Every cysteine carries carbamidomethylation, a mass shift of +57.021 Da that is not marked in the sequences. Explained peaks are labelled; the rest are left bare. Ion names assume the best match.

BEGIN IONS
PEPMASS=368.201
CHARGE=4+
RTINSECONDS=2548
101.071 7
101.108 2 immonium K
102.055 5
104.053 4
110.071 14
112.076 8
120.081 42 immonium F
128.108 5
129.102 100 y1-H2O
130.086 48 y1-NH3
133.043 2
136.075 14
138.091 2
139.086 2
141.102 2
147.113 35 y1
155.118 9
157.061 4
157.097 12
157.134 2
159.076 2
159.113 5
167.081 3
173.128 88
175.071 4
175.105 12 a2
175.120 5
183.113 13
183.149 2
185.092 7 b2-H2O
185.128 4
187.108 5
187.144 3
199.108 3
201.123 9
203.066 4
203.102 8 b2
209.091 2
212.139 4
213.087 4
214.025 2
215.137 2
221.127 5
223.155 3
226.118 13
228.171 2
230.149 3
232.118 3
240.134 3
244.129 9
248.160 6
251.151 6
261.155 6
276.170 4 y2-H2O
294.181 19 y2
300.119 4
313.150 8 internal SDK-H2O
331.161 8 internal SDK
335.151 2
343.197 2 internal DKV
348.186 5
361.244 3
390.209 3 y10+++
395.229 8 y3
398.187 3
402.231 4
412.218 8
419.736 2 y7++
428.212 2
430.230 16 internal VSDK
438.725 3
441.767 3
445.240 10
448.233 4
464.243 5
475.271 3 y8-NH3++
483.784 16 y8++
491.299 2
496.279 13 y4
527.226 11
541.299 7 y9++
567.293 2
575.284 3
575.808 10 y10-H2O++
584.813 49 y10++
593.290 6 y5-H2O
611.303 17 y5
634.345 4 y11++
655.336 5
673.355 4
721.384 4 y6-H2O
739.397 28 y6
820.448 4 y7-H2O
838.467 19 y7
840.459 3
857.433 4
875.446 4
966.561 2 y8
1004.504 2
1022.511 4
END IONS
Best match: TTVSDKVKDTTFK 0.99
Monoisotopic mass: 1468.7773 Da
Intensity explained: 55%
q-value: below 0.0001
Protein: Uncharacterized protein (DPMN_000739, A0A9D4MH89)
Position in protein: 53-65
Precursor neutral mass: 1468.775 Da
Residues whose order the peaks leave open: none

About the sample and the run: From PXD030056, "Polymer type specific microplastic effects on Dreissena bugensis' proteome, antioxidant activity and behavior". Taxon: Dreissena rostriformis bugensis. Sample conditions: material: digestive gland. Digestion enzyme: trypsin. The peptides were measured on Q Exactive HF-X.